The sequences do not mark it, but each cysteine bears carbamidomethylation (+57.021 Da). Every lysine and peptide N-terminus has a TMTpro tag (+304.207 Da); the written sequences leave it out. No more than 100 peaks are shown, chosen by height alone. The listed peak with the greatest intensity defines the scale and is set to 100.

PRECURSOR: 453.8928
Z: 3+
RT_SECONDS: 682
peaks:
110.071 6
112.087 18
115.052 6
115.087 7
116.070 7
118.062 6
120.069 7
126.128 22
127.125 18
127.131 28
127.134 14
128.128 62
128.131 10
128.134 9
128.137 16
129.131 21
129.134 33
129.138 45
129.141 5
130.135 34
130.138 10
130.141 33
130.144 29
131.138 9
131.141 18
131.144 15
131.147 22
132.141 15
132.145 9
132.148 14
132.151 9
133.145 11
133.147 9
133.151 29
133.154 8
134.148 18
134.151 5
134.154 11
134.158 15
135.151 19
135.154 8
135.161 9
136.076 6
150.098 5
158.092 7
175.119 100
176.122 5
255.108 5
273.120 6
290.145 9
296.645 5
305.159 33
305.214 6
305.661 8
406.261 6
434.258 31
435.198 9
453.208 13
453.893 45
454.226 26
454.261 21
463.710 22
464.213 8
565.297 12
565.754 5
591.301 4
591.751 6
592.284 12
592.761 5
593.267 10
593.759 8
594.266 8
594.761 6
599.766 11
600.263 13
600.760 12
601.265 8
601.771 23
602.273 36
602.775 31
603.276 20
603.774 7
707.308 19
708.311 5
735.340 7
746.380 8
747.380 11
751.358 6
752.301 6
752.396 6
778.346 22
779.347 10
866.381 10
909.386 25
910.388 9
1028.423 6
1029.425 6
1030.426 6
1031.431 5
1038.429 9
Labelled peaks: 112.087 imm R-17, 126.128 reporter, 127.125 reporter, 127.131 reporter, 127.134 reporter, 128.128 reporter, 128.131 reporter, 128.134 reporter, 128.137 reporter, 129.131 reporter, 129.134 reporter, 129.138 reporter, 129.141 reporter, 130.135 reporter, 130.138 reporter, 130.141 reporter, 130.144 reporter, 131.138 reporter, 131.141 reporter, 131.144 reporter, 131.147 reporter, 132.141 reporter, 132.145 reporter, 132.148 reporter, 132.151 reporter, 133.145 reporter, 133.147 reporter, 133.151 reporter, 133.154 reporter, 134.148 reporter, 134.151 reporter, 134.154 reporter, 134.158 reporter, 135.151 reporter, 135.154 reporter, 135.161 reporter, 136.076 imm Y, 158.092 y1-17, 175.119 y1, 176.122 y1+i, 273.120 y2-17, 290.145 y2, 296.645 y4-17(2+), 305.159 y4(2+), 305.214 intact tag, 305.661 y4(2+)+i, 406.261 a1, 434.258 b1, 435.198 y3-18, 453.893 p(3+), 454.226 p(3+)+i, 463.710 y7(2+), 464.213 y7(2+)+i, 565.297 b2, 591.301 y4-18, 592.284 y4-17, 707.308 y5-17, 708.311 y5-17+i, 751.358 b4, 778.346 y6-17, 779.347 y6-17+i, 909.386 y7-17, 910.388 y7-17+i
Top candidate: EMADRYDR, probability 0.99
Modifications: only the fixed ones | Monoisotopic mass: 1358.6573 Da | Bond coverage: 5 of 7 | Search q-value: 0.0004 | Taxon: Homo sapiens | Precursor neutral mass: 1358.657 Da | Residues whose order the peaks leave open: A3-D4, R5-Y6

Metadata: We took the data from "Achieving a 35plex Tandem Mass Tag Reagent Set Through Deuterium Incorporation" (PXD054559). The biological source of the sample is Homo sapiens. Recorded for this sample: material: cells. Proteins were proteolysed with trypsin. The experiment used HCD for fragmentation.